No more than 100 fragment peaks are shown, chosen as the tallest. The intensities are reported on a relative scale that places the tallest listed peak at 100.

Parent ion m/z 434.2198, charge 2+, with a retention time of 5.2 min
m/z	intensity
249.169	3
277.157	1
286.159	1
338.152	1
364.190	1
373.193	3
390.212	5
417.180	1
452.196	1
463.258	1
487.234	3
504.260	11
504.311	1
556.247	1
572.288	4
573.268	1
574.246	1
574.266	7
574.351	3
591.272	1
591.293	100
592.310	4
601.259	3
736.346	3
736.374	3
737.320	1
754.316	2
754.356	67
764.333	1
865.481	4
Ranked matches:
- IYSNSQR (confidence 99%)
Elemental formula: C36H58N12O13
Monoisotopic mass: 866.4246 Da
Explained intensity: 84%
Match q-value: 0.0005
From protein: Small ribosomal subunit protein uS8c (rps8, P56801)
Order taken from the database: S5-R7
Assigned peaks:
  277.16 b2
  286.16 y2-17
  364.19 b3
  373.19 y3-17
  390.21 y3
  417.18 int. SNSQ
  487.23 y4-17
  504.26 y4
  574.27 y5-17
  591.29 y5
  736.35 y6-18
  737.32 y6-17
  754.36 y6

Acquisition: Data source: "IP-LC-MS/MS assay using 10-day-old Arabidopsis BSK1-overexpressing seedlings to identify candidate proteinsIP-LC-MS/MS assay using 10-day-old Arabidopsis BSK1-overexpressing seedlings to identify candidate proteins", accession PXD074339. Sample origin: Arabidopsis thaliana. The sample: material: seedlings; time: 10 days; extract: anti-GFP immunoprecipitation. Proteins were cut into peptides with trypsin. Note that the data were acquired on timsTOF Pro with CID fragmentation.